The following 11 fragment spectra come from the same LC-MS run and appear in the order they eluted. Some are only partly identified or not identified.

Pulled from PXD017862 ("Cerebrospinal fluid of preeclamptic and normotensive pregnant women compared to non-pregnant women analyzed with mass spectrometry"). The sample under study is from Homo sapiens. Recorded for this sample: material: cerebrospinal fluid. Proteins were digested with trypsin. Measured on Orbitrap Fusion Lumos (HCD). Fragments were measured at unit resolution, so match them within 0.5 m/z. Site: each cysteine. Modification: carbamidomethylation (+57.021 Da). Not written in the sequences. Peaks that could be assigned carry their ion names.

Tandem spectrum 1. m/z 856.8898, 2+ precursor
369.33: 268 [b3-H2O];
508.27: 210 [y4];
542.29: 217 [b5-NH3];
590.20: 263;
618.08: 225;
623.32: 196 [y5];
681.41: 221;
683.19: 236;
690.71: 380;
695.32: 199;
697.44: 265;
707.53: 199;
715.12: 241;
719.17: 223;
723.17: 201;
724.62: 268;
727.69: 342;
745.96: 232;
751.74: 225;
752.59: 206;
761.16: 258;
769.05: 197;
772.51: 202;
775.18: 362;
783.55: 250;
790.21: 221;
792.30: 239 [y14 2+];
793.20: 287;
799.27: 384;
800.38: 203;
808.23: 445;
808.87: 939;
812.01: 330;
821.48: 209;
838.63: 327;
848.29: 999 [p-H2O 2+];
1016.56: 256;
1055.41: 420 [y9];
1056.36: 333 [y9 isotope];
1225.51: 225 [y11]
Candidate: EKETAVSTEDDSHHK [0.99]
Molecular formula: C69H109N21O30
Calculated monoisotopic mass: 1711.7649 Da
Error: +0.1 ppm
Source protein: SPARC-like protein 1 (SPARCL1, Q14515)
Protein positions: 53-67
Organism: Homo sapiens

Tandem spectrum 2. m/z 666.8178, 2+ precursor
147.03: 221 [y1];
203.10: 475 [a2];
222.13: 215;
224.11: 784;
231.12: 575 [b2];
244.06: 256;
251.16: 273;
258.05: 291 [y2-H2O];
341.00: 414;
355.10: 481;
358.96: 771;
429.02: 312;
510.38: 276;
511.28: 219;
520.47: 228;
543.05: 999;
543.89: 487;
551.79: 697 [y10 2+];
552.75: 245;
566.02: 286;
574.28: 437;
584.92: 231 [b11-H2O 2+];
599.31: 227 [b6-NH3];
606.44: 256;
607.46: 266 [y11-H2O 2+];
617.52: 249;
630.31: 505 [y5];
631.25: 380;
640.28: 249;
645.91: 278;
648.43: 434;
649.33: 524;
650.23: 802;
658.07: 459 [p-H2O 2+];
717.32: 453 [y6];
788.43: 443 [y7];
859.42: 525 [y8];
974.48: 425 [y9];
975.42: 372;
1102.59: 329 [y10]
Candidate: TEQDAASPEKEK [0.99]
Molecular formula: C54H89N15O24
Calculated monoisotopic mass: 1331.6205 Da
Error: +0.4 ppm
Source protein: Amyloid beta precursor like protein 1 (APLP1, P51693)
Protein positions: 528-539
Organism: Homo sapiens

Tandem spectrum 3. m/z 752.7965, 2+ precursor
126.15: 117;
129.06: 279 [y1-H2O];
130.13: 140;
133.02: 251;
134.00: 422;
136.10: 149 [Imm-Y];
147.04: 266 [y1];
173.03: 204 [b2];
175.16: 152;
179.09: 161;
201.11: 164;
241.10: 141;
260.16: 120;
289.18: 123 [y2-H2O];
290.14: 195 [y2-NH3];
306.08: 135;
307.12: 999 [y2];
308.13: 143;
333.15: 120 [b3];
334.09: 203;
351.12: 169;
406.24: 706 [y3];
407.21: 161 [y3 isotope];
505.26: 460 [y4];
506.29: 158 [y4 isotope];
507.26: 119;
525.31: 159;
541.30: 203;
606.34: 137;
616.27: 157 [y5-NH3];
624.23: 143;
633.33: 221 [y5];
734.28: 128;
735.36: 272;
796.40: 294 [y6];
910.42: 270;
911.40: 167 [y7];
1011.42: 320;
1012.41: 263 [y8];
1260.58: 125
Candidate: GDCCTN(+0.98)YQVVCK [0.95]
Molecular formula: C59H93N17O23S3
Calculated monoisotopic mass: 1503.5792 Da
Error: -0.5 ppm
Source protein: Autotaxin (ENPP2, Q13822)
Protein positions: 128-139
Organism: Homo sapiens

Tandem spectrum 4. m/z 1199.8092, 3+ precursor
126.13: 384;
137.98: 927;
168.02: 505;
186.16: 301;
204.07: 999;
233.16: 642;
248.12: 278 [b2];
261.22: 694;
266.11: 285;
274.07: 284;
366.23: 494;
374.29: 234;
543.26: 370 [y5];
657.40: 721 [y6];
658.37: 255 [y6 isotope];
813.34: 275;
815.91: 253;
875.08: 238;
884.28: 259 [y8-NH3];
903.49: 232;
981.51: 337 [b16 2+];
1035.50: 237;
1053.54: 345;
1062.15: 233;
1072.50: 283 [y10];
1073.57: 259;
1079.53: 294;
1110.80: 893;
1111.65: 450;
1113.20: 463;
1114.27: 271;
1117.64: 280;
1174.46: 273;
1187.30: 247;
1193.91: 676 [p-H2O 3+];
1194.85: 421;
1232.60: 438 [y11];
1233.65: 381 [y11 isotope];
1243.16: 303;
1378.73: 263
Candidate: SCDGFLTCHECLQSHECGWCGNEDNPTLGR picked at isotope +1 [0.60]

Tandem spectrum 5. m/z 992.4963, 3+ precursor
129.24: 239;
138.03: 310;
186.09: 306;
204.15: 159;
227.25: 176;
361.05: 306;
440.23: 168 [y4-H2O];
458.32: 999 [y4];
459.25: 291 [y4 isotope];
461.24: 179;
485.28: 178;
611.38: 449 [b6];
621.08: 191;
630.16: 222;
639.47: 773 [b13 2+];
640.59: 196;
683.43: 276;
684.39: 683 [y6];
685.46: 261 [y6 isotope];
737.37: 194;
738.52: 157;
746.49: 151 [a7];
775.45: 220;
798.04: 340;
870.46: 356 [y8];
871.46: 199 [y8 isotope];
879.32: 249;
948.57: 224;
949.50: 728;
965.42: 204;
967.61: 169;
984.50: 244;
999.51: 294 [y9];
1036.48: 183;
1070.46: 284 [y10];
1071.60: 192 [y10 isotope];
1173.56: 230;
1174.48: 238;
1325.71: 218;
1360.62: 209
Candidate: KPQSAVYSTGSNGILLCEAEGEPQ(+0.98)PTIK [0.85]
Molecular formula: C128H207N33O46S
Calculated monoisotopic mass: 2974.4594 Da
Error: +2.6 ppm
Source protein: Neural cell adhesion molecule L1-like protein (CHL1, O00533)
Protein positions: 336-363
Organism: Homo sapiens

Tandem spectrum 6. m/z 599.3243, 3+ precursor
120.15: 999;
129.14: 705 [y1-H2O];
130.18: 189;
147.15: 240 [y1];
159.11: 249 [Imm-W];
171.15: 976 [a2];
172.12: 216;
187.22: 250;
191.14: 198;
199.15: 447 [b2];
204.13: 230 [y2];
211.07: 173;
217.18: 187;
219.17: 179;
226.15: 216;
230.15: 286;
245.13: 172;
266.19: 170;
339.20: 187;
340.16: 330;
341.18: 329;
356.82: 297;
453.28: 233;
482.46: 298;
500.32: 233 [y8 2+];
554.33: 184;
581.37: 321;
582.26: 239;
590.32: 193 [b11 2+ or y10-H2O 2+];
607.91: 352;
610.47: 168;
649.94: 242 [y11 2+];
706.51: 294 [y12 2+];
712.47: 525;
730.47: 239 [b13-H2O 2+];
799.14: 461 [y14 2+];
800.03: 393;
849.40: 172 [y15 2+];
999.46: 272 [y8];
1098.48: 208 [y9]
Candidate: VVSVLTVVHQ(+0.98)DWLN(+0.98)GK [0.90]
Molecular formula: C82H130N20O25
Calculated monoisotopic mass: 1794.9516 Da
Error: -0.3 ppm
Source protein: Immunoglobulin heavy constant gamma 2 (IGHG2, P01859)
Protein positions: 181-196
Organism: Homo sapiens

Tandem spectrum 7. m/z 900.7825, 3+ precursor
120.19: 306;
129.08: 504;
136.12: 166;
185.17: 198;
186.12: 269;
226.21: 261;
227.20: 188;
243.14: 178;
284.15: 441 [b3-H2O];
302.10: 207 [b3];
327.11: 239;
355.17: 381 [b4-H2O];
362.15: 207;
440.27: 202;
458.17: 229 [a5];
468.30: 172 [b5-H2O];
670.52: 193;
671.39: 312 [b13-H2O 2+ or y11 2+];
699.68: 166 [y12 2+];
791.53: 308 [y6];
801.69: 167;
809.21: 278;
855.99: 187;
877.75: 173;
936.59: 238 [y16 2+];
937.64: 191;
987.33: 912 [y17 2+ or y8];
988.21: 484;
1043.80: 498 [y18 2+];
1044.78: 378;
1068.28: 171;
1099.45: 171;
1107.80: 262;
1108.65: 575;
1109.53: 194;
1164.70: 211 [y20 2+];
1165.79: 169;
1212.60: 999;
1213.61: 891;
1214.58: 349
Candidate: EGDALELTCEAIGKPQ(+0.98)PVMVTWVR [0.65]

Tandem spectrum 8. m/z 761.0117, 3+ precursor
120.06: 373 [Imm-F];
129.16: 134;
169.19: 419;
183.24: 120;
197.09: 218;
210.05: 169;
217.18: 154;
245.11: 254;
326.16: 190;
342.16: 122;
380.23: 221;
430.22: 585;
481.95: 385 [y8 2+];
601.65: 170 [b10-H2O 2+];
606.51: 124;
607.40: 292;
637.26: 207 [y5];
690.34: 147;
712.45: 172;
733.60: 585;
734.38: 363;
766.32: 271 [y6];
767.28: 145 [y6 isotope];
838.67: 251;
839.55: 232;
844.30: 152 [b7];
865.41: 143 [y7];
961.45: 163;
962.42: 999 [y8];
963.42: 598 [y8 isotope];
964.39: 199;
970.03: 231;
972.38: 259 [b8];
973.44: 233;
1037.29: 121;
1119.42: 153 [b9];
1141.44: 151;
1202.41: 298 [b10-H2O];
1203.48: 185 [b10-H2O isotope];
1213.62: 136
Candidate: DSFHLDEQFTVPVEMMQ(+0.98)AR [0.80]

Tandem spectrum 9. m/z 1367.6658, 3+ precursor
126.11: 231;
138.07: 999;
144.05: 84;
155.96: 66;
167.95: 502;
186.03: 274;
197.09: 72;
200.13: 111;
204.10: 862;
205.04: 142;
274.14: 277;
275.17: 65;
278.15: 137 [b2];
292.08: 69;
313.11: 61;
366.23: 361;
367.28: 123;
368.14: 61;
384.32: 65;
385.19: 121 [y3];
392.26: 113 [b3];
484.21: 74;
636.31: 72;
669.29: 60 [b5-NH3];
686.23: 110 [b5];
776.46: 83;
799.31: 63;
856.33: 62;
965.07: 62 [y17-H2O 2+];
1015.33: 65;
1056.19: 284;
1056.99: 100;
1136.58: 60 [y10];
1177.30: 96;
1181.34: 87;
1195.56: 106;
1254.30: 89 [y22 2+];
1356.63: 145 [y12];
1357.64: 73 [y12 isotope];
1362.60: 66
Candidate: NYNMYIFPVHWQFGQLDQHPIDGYLSHTELAPLR picked at isotope +1 [0.30]; NYNMYIFPVHWQ(+0.98)FGQLDQHPIDGYLSHTELAPLR [0.10]; NYNMYIFPVHWQFGQLDQ(+0.98)HPIDGYLSHTELAPLR [0.10]; NYNMYIFPVHWQFGQ(+0.98)LDQHPIDGYLSHTELAPLR [0.10]

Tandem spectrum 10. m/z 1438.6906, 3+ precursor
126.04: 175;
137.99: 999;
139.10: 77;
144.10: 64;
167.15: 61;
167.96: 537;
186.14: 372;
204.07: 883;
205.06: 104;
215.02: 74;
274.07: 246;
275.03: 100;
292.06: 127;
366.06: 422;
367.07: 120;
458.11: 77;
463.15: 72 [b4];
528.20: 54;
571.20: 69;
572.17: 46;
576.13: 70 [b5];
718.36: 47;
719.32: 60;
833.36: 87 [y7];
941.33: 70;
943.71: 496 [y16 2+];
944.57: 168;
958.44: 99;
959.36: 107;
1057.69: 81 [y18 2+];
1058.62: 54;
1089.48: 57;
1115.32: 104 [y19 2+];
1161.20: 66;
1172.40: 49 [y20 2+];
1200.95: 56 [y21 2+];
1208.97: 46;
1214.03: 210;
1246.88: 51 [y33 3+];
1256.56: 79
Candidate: MSDEIVHNLDGCEISLVGDDLDPERESLLLDTTSLQQR picked at isotope +1 [0.60]

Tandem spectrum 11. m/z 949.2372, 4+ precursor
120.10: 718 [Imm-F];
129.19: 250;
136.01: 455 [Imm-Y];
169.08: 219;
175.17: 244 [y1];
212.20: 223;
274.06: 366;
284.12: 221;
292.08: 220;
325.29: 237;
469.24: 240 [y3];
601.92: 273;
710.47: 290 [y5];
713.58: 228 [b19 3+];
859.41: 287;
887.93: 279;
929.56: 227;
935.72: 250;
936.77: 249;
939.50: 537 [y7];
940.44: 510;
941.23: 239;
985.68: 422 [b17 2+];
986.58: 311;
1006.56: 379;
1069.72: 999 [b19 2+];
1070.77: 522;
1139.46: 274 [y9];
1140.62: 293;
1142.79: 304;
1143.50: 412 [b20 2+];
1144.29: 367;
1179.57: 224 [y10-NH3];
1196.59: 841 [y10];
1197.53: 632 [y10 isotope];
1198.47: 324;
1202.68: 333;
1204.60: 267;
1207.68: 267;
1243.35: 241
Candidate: YSLTYIYTGLSKHVEDVPAFQALGSLNDLQFFR picked at isotope +1 [0.75]; YSLTYIYTGLSKHVEDVPAFQ(+0.98)ALGSLNDLQFFR [0.10]
Source protein: Zinc-alpha-2-glycoprotein (AZGP1, P25311)
Protein positions: 28-60
Organism: Homo sapiens